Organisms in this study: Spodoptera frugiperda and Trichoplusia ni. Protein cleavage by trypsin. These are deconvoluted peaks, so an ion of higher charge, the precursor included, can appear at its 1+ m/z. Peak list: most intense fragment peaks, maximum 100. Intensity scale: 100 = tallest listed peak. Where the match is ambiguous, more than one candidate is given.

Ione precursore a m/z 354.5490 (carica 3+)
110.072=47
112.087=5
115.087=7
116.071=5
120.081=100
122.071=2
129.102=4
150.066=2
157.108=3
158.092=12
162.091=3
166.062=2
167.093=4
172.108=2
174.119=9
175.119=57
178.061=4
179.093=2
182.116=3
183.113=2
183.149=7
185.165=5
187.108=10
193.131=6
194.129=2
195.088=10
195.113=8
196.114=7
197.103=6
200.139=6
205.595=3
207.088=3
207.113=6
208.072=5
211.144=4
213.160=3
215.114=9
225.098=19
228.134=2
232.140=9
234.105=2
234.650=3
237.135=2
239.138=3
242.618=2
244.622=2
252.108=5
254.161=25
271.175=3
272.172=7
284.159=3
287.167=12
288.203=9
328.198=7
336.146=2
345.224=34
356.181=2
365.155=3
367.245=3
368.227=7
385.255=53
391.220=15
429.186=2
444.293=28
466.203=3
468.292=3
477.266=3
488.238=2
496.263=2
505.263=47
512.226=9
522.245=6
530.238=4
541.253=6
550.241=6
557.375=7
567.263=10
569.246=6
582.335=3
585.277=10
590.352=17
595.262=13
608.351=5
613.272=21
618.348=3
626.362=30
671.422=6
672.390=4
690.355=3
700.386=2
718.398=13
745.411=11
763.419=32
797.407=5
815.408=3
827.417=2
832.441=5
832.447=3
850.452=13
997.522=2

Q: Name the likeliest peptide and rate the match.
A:
1. RPHNIVLGR, 0.99

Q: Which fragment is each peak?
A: 175.119 [y1]; 232.140 [y2]; 345.224 [y3]; 444.293 [y4]; 557.375 [y5]; 671.422 [y6]; 254.161 [b2]; 391.220 [b3]; 196.114 [b3^2+]; 505.263 [b4]; 618.348 [b5]; 157.108 [y1-H2O]; 158.092 [y1-NH3]; 215.114 [y2-NH3]; 328.198 [y3-NH3]; 237.135 [b2-NH3]; 187.108 [b3-H2O^2+]; 488.238 [b4-NH3]; 244.622 [b4-NH3^2+]; 700.386 [b6-NH3]; 477.266 [a4]; 590.352 [a5]; 110.072 [immonium H]; 112.087 [immonium R-NH3]